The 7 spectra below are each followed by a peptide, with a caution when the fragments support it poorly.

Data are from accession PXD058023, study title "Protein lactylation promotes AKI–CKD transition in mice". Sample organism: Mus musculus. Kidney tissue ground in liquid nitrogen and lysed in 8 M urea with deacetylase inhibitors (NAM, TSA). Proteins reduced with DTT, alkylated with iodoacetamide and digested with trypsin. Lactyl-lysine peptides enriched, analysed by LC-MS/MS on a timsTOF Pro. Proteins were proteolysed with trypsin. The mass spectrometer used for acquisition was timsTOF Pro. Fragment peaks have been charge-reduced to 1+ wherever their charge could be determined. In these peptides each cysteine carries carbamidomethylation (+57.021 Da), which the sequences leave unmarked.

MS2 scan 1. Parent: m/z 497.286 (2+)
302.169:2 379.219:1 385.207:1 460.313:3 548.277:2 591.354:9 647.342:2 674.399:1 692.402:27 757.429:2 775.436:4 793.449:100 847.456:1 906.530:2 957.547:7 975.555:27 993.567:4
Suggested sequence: SLTTMK(hib)VK (0.85)
Intensity explained: 80%
Bond coverage: 6 of 7
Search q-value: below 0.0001
Residues the ladder does not order: K6-V7
Fragment ions:
mz,ion
302.169,b3
385.207,b4-18
460.313,y3
548.277,internal TTMK(hib)
591.354,y4
692.402,y5
775.436,y6-18
793.449,y6
847.456,b7
906.530,y7
993.567,parent

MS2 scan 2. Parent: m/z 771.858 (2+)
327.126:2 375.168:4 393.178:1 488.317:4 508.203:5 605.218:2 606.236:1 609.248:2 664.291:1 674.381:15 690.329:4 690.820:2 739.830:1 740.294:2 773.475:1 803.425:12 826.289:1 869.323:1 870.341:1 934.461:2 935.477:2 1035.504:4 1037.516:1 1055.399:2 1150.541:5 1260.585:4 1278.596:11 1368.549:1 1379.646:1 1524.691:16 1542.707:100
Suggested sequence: YTQDTMEDAVK(hib)R (0.90)
Intensity explained: 84%
Bond coverage: 8 of 11
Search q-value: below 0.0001
Residues the ladder does not order: D8-A9, V10-R12
Fragment ions:
mz,ion
375.168,b3-18
393.178,b3
488.317,y3
508.203,b4
609.248,b5
674.381,y5
690.329,y11^2
740.294,b6
803.425,y6
869.323,b7
934.461,y7
1035.504,y8
1055.399,b9
1150.541,y9
1260.585,y10-18
1278.596,y10
1379.646,y11
1542.707,parent

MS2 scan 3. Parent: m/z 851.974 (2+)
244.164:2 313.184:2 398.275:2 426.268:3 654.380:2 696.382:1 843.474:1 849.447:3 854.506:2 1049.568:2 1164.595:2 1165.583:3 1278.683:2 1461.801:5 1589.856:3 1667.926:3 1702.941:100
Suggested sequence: IQALLDK(lac)YNAEKPK (0.75)
Fragment ions:
mz,ion
244.164,y2
313.184,b3
398.275,a4
426.268,b4
654.380,b6
843.474,parent-17^2
849.447,y7
854.506,b7
1049.568,y8
1164.595,y9
1461.801,y12
1589.856,y13
1702.941,parent

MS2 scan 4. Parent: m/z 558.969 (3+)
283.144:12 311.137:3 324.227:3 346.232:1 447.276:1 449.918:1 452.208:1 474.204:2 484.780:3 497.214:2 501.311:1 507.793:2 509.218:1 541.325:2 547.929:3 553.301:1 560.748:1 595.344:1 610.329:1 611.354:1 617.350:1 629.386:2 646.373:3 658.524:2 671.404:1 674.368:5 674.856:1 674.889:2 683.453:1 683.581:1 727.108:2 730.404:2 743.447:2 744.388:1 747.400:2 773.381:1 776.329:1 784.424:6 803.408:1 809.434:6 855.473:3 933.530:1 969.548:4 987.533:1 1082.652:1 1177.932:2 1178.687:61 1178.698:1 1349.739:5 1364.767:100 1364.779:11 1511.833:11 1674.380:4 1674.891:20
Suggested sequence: YFWPLLAGHQK(hib)TK (0.80); else YFWPLLAGHQKTK(hib) (0.10)
Fragment ions, assuming the first:
mz,ion
283.144,a2
311.137,b2
324.227,internal PLL
484.780,y8^2
497.214,b3
541.325,y9^2
553.301,parent-17^3
674.368,y11-17^2
784.424,y6
855.473,y7
1178.687,y10
1364.767,y11
1511.833,y12
1674.891,parent

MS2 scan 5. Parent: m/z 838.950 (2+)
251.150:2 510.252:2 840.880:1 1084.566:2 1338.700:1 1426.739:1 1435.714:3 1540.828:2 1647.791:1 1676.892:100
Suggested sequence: HIQK(hib)YLQAVGMFR (0.40)
Fragment ions:
mz,ion
251.150,b2
510.252,y4
1084.566,y9
1338.700,b11-17
1426.739,y11
1676.892,parent

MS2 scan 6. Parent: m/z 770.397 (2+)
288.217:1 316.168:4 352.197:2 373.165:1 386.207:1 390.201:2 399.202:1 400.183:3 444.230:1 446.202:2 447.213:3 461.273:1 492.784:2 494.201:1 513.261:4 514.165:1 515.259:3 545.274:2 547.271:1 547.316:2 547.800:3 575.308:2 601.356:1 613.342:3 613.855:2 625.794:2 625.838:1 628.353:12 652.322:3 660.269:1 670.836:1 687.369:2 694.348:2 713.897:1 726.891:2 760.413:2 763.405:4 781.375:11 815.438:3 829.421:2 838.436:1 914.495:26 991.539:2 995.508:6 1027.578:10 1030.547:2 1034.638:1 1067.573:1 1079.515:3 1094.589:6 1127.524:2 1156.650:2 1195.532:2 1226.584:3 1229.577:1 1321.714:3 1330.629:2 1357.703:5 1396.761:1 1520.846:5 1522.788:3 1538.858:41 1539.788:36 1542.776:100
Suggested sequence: SMAGVVK(hib)SM(ox)DATLK (0.40)
Fragment ions:
mz,ion
446.202,b5
545.274,b6
547.316,y5
547.800,y9^2
625.838,y11^2
694.348,y6
781.375,y7
829.421,b8-17
995.508,y8
1094.589,y9
1321.714,y12
1539.788,parent

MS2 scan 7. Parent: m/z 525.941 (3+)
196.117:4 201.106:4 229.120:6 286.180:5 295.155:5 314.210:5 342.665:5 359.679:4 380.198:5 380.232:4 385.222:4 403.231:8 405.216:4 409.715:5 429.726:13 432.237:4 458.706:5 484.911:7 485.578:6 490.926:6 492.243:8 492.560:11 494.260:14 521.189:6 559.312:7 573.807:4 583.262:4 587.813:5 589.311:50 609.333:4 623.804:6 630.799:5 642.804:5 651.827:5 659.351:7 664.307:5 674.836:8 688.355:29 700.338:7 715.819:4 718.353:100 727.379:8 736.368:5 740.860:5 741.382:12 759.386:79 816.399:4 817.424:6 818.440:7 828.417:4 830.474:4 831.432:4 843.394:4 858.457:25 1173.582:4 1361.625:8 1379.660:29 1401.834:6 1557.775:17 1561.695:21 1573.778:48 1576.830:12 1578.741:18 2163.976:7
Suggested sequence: K(hib)KESEAVEWQQK (0.60); else KK(hib)ESEAVEWQQK (0.25)
Fragment ions, assuming the first:
mz,ion
229.120,internal VE
295.155,y4^2
359.679,y5^2
380.198,b6^2
385.222,y3-18
403.231,y3
429.726,b7^2
494.260,b8^2
559.312,b4
589.311,y4
642.804,b10-17^2
688.355,b5
700.338,y5-18
718.353,y5
741.382,b6-18
759.386,b6
817.424,y6
858.457,b7
1173.582,b9